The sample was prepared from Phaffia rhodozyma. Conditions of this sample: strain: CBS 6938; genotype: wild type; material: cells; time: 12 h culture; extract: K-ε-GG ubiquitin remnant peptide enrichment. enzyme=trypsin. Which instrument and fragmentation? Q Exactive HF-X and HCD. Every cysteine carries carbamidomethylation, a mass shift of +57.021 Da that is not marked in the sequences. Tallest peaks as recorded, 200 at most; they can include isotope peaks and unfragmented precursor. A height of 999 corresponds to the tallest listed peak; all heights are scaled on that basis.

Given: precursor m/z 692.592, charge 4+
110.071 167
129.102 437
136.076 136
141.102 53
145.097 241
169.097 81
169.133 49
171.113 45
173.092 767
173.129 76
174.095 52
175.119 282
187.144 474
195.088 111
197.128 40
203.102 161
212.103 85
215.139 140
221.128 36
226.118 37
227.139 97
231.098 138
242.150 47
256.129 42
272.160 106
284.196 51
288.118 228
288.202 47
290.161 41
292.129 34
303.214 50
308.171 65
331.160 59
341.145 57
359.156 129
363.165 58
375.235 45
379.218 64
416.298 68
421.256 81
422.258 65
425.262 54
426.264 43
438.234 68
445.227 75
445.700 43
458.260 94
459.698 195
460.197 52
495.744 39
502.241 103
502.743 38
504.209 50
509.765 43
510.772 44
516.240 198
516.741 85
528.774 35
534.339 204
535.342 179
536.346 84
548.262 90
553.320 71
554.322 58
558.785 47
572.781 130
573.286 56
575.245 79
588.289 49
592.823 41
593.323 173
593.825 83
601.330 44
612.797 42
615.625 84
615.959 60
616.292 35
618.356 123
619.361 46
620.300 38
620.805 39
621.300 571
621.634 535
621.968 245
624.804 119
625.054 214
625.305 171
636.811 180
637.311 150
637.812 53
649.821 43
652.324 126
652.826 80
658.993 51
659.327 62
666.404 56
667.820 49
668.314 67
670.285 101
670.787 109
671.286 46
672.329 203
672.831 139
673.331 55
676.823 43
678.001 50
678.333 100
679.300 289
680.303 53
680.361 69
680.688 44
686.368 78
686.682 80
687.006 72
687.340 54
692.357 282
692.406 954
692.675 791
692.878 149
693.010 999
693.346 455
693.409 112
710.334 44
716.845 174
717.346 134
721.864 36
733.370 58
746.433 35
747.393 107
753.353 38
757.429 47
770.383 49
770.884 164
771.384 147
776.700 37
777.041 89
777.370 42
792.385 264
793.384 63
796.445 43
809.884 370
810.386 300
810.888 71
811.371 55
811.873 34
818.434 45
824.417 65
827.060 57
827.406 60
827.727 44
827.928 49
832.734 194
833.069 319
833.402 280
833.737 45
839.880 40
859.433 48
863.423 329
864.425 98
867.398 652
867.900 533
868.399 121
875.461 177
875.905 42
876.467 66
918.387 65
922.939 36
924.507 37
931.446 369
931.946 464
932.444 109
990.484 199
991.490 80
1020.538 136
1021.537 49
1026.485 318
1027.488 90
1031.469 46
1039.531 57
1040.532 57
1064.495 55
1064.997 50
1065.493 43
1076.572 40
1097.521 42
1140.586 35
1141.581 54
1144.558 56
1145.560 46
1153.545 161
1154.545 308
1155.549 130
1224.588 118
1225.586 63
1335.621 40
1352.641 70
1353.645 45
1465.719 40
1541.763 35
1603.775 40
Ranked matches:
1) TAVPASIHCDHLIQAYDGAESDLKR (prob. 99%)
PTMs: only the fixed ones | Formula: C118H187N35O40S | Protein: Aconitate hydratase, mitochondrial (A0A0F7STB4) | Protein positions: 117-141 | Observed mass: 2766.339 Da | Order not shown by the fragments: T1-A2, P4-A5, S6-I7, H8-L12, S21-D22
Explained peaks: 173.092 b2, 833.069 y22+++ M+1, 175.119 y1, 833.402 y22+++ M+2, 145.097 a2, 625.054 y22++++ M+1, 990.484 y9, 832.734 y22+++, 875.461 y8, 625.305 y22++++ M+2, 110.071 imm(H), 1153.545 y10, 136.076 imm(Y), 618.356 y5, 624.804 y22++++, 1224.588 y11, 747.393 y6, 272.160 b3, 991.490 y9 M+1, 1352.641 y12, 416.298 y3, 438.234 y8++, 668.314 y12-NH3++, 876.467 y8 M+1, 1225.586 y11 M+1, 733.370 y13++, 363.165 internal-QAY, 1064.495 y18++, 174.095 b2 M+1, 1064.997 y18++ M+1, 303.214 y2, 667.820 y12-H2O++, 619.361 y5 M+1, 833.737 y22+++ M+3, 818.434 y7, 1353.645 y12 M+1, 601.330 y5-NH3, 676.823 y12++, 1065.493 y18++ M+2, 612.797 y11++, 256.129 internal-PAS, 1465.719 y13, 1335.621 y12-NH3, 495.744 y9++, 776.700 y20+++
Likely also present: TEGAYAIMNQMR/2 at m/z 692.82, with 231.098 b2, 288.118 b3, 359.156 b4, 548.262 y4, 679.300 y5, 792.385 y6, 863.423 y7, 1026.485 y8, 1097.521 y9, 1154.545 y10